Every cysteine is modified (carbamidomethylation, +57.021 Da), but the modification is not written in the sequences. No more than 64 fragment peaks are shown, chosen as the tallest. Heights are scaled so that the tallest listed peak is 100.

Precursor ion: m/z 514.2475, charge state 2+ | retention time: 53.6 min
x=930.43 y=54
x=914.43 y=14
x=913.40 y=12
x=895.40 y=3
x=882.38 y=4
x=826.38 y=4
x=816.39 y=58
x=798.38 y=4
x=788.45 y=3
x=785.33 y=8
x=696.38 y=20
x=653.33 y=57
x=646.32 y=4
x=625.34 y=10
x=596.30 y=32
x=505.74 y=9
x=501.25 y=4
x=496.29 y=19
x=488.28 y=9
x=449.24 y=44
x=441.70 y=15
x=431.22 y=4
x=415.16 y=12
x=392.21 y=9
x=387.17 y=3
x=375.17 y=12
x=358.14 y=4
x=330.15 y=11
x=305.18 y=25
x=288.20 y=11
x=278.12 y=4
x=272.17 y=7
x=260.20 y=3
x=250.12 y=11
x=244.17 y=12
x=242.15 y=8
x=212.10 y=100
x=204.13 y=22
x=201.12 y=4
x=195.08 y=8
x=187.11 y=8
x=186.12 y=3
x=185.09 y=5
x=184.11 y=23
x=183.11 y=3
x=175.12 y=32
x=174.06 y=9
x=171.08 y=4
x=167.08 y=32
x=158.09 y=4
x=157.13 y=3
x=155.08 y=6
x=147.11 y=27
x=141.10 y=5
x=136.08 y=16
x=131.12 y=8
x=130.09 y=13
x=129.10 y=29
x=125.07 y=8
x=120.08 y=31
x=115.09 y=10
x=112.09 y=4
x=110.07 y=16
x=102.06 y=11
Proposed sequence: PNYGFGSTGK
Match confidence: 99%
Other candidates: none close
Modified residues: none
Molecular formula: C46H66N12O15
Calculated mass: 1026.4771 Da
Error: +3.3 ppm
Bond coverage: 9 of 9
Neutral mass: 1026.480 Da
Residues the ladder does not order: none
Fragment assignments: 120.08 = F immonium, 129.10 = y1-H2O, 130.09 = y1-NH3, 136.08 = Y immonium, 147.11 = y1, 184.11 = a2, 186.12 = y2-H2O, 187.11 = y2-NH3, 195.08 = b2-NH3, 204.13 = y2, 212.10 = b2, 250.12 = int. NY-CO, 278.12 = int. NY, 305.18 = y3, 358.14 = b3-NH3, 375.17 = b3, 392.21 = y4, 415.16 = b4-NH3, 431.22 = y5-H2O, 449.24 = y5, 596.30 = y6, 653.33 = y7, 798.38 = y8-H2O, 816.39 = y8, 913.40 = y9-NH3, 930.43 = y9

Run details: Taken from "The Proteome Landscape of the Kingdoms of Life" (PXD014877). Sample conditions: organism: Gallus gallus; fraction: high-pH fraction 7. The sample was digested using trypsin. The mass spectrometer used was Q Exactive, with HCD as the fragmentation method.